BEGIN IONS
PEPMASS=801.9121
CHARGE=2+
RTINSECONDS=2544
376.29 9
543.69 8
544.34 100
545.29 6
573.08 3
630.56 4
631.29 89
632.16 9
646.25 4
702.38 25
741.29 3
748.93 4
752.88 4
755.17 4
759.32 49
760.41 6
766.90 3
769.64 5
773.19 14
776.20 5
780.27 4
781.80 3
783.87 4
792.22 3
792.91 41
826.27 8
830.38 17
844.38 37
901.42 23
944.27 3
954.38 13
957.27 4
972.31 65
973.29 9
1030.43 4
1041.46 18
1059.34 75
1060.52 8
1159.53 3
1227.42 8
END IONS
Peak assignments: [(376.29, "y1"), (544.34, "y3"), (631.29, "y4"), (702.38, "y5"), (759.32, "y6"), (830.38, "y7"), (901.42, "y8"), (1030.43, "y9"), (1159.53, "y10"), (573.08, "b6"), (773.19, "b8"), (844.38, "b9"), (972.31, "b11"), (1059.34, "b12"), (1227.42, "b14"), (741.29, "y6-H2O"), (755.17, "b8-H2O"), (826.27, "b9-H2O"), (954.38, "b11-H2O"), (1041.46, "b12-H2O"), (944.27, "a11"), (792.91, "parent-H2O^2+"), (632.16, "y4 iso1"), (760.41, "y6 iso1"), (973.29, "b11 iso1"), (1060.52, "b12 iso1")]
Best candidate: GDVTAEEAAGASPAK(+229.16) (99%)
PTMs: a TMT 6/10/11-plex tag on K15; Molecular formula: C64[13C]4H112N17[15N]O26; Monoisotopic mass: 1601.8100 Da; Intensity explained: 91%; Cleavages seen: 9 of 14; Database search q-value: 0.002; Protein: MARCKS-related protein (Marcksl1, P28667); Protein positions: 11-25; Measured neutral mass: 1601.810 Da

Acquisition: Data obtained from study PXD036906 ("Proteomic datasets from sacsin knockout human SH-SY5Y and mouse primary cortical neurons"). Sample: Mus musculus. For digestion, trypsin was used. Fragmented using CID. Low-resolution MS/MS; allow 0.5 m/z on fragment masses.